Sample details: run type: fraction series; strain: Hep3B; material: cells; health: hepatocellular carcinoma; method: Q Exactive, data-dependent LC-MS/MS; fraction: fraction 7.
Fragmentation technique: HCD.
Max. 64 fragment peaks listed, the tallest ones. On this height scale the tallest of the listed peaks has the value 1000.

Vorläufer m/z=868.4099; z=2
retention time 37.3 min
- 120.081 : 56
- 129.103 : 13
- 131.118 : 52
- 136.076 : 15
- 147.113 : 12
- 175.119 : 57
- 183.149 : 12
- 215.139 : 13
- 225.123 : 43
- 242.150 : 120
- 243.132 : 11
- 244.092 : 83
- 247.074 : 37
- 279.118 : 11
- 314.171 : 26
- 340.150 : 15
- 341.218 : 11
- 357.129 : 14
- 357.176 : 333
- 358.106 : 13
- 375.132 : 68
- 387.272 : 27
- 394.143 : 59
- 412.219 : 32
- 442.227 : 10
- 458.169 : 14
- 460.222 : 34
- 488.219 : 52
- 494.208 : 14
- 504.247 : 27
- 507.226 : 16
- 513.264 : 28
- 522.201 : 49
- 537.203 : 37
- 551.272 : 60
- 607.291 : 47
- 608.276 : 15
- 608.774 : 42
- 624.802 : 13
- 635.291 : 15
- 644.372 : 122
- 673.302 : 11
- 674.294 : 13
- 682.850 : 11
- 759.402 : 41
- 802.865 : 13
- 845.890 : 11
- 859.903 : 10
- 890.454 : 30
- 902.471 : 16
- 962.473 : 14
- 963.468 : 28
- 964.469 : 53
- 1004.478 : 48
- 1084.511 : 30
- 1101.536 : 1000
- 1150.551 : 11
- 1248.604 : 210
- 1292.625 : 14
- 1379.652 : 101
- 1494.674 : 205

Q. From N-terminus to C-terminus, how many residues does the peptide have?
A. 14 residues long.

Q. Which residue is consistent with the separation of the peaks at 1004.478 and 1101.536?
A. The residue mass of proline (P) is 97.053, which matches the gap of 97.058.

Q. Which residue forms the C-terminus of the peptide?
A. R, that is, arginine.

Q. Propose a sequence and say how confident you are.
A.
1. IQDMFPNMDQEVIR, 99%

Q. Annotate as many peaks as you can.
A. 175.119 y1; 387.272 y3; 644.372 y5; 759.402 y6; 1004.478 y8; 1101.536 y9; 551.272 y9++; 1248.604 y10; 624.802 y10++; 1379.652 y11; 1494.674 y12; 242.150 b2; 357.176 b3; 488.219 b4; 635.291 b5; 1084.511 y9-NH3; 802.865 y13-H2O++; 225.123 b2-NH3; 340.150 b3-NH3; 460.222 a4; 607.291 a5; 859.903 p-NH3++; 244.092 int(QD); 247.074 int(DM); 279.118 int(MF); 375.132 int(QDM); 394.143 int(DMF); 458.169 int(PNMD); 522.201 int(QDMF); 120.081 imm F

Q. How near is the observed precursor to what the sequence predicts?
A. The theoretical value, m/z 868.4107, yields a relative error of -1.0 ppm.